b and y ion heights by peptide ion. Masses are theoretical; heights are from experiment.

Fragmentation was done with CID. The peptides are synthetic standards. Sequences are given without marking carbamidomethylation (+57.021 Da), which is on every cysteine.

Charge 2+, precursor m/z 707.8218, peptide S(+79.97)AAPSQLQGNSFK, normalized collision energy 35
239.043 [0.010] (b2) / 310.080 [0.110] (b3) / 381.213 [0.010] (y3) / 495.256 [0.010] (y4)
552.278 [0.080] (y5) / 553.285 [1.000] (y10++) / 588.804 [0.130] (y11++) / 622.223 [0.020] (b6)
680.336 [0.050] (y6) / 793.420 [0.040] (y7) / 863.366 [0.010] (b8) / 921.479 [0.010] (y8)
1105.564 [0.320] (y10)

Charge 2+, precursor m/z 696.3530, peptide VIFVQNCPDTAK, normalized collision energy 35
213.160 [0.050] (b2) / 218.150 [0.010] (y2) / 319.198 [0.030] (y3) / 346.158 [0.010] (y6++)
360.228 [0.180] (b3) / 434.225 [0.030] (y4) / 459.297 [0.110] (b4) / 467.208 [0.080] (y8++)
516.743 [0.040] (y9++) / 531.277 [0.330] (y5) / 587.355 [0.100] (b5) / 590.277 [1.000] (y10++)
646.819 [0.050] (y11++) / 805.351 [0.420] (y7) / 861.429 [0.120] (b7) / 933.409 [0.470] (y8)
1032.478 [0.270] (y9) / 1073.508 [0.030] (b9) / 1174.556 [0.040] (b10) / 1179.546 [0.270] (y10)
1245.593 [0.060] (b11)

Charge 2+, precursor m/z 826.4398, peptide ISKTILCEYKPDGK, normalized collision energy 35
319.161 [0.040] (y3) / 329.218 [0.070] (b3) / 416.214 [0.670] (y4) / 430.266 [0.110] (b4)
498.726 [0.020] (y8++) / 543.350 [0.190] (b5) / 544.309 [0.240] (y5) / 555.268 [0.020] (y9++)
611.810 [0.020] (y10++) / 618.836 [0.020] (b10++) / 656.434 [0.250] (b6) / 662.334 [0.080] (y11++)
707.372 [0.330] (y6) / 724.876 [0.310] (b12++) / 726.382 [0.300] (y12++) / 753.387 [0.160] (b13++)
769.898 [0.330] (y13++) / 816.465 [0.200] (b7) / 836.415 [0.110] (y7) / 945.507 [0.260] (b8)
996.445 [0.700] (y8) / 1108.571 [0.380] (b9) / 1109.530 [1.000] (y9) / 1222.614 [0.330] (y10)
1236.666 [0.800] (b10) / 1323.661 [0.330] (y11) / 1333.718 [0.020] (b11) / 1448.745 [0.390] (b12)
1451.756 [0.020] (y12) / 1505.767 [0.020] (b13)

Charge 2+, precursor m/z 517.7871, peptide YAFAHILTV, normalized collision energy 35
219.134 [0.444] (y2) / 235.108 [0.244] (b2) / 332.218 [0.056] (y3) / 382.176 [0.067] (b3)
400.737 [0.078] (y7++) / 408.724 [0.033] (b7++) / 436.255 [0.078] (y8++) / 445.302 [0.244] (y4)
453.213 [0.022] (b4) / 459.248 [1.000] (b8++) / 582.361 [0.044] (y5) / 590.272 [0.067] (b5)
653.398 [0.122] (y6) / 703.356 [0.122] (b6) / 800.466 [0.500] (y7) / 816.440 [0.900] (b7)
871.504 [0.044] (y8) / 917.488 [0.444] (b8)

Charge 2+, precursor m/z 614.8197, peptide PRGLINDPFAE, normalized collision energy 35
219.098 [0.300] (y2) / 383.714 [0.100] (b7++) / 424.267 [0.050] (b4) / 463.219 [0.700] (y4)
505.775 [0.550] (b9++) / 537.351 [0.200] (b5) / 541.293 [0.850] (b10++) / 578.246 [0.150] (y5)
651.394 [0.150] (b6) / 766.421 [1.000] (b7) / 863.473 [0.050] (b8) / 1010.542 [0.550] (b9)
1081.579 [0.050] (b10)